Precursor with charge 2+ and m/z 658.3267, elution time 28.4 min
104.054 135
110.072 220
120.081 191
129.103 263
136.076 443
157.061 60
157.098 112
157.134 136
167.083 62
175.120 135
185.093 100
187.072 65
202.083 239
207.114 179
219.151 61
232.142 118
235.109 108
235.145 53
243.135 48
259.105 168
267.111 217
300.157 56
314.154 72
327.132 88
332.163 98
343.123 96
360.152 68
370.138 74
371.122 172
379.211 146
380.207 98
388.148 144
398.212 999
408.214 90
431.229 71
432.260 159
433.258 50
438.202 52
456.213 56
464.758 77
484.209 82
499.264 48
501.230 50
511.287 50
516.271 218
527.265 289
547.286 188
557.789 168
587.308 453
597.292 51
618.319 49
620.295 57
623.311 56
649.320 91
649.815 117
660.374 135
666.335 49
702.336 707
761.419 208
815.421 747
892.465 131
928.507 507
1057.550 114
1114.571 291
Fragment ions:
110.072 imm H
120.081 imm F
175.120 y1
187.072 int GE
202.083 b2
232.142 y2
243.135 int EL
259.105 b3
300.157 int GEL
360.152 a4
370.138 b4-H2O
371.122 b4-NH3
379.211 y3
388.148 b4
408.214 y7(2+)
464.758 y8(2+)
484.209 b5-NH3
501.230 b5
516.271 y4
557.789 y10(2+)
587.308 y5
597.292 b6-NH3
649.320 p-H2O(2+)
649.815 p-NH3(2+)
702.336 y6
815.421 y7
928.507 y8
1057.550 y9
1114.571 y10
Candidate: SNGELLDAHFGR [0.99]
Share of listed intensity explained: 53%

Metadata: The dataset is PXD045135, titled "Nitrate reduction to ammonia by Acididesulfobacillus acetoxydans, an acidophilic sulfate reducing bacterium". Species of origin: Acididesulfobacillus acetoxydans. The sample: strain: DSM 29876; material: cells; medium: anoxic basal medium with glycerol and yeast extract; time: mid-exponential phase; treatment: sulfate as electron acceptor (20 mM sulfate). The peptides result from digestion with trypsin. Fragmentation was carried out by HCD, with Orbitrap Exploris 480 as the instrument.